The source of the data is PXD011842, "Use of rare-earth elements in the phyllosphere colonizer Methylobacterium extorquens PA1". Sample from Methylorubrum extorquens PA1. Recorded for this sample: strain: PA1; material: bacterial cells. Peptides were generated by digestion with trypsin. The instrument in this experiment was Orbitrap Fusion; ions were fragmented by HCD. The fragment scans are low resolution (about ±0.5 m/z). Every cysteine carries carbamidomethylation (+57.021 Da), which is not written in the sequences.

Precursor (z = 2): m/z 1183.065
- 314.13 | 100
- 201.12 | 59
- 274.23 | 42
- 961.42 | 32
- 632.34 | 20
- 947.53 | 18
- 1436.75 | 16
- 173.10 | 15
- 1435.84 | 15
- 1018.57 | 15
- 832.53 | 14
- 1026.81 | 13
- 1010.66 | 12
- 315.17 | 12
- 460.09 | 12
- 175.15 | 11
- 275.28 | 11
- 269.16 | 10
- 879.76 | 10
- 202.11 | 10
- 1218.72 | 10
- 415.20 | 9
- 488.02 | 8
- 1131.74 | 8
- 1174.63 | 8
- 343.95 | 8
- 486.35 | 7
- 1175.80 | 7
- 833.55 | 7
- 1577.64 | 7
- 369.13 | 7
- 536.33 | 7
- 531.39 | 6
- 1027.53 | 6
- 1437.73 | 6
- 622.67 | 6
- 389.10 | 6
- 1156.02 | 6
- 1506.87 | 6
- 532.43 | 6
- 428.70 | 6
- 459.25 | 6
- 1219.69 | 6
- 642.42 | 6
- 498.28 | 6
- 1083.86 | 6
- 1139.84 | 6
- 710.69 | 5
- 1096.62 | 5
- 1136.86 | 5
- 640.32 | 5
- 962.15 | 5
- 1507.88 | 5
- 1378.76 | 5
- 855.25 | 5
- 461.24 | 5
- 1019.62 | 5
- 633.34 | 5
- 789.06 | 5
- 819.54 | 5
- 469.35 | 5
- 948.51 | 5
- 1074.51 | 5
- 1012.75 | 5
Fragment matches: 175.15 (y1 +R) | 274.23 (y2 +V) | 531.39 (y5 +AAD) | 632.34 (y6 +T) | 832.53 (y8 +SI) | 947.53 (y9 +D) | 1018.57 (y10 +A) | 1131.74 (y11 +L) | 1218.72 (y12 +S) | 1378.76 (y13 +C) | 1435.84 (y14 +G) | 1506.87 (y15 +A) | 961.42 (y19^2) | 1026.81 (y20^2 +M) | 201.12 (b2 +TV) | 314.13 (b3 +L) | 640.32 (b6-NH3) | 173.10 (a2) | 633.34 (y6 M+1) | 833.55 (y8 M+1) | 948.51 (y9 M+1) | 1019.62 (y10 M+1) | 1219.69 (y12 M+1) | 1436.75 (y14 M+1) | 1507.88 (y15 M+1)
Leading candidate: TVLMPDMAAGCSLADSITAADVR, probability 0.99
PTMs: only the fixed ones; Chemical formula: C97H165N27O35S3; Theoretical neutral mass: 2364.1124 Da; Intensity explained: 62%; Backbone bonds with an ion: 15 of 22; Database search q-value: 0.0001; Organism: Methylorubrum extorquens; Order not fixed by the main ion series: T1-V2, P5-A8, S16-I17, A19-D21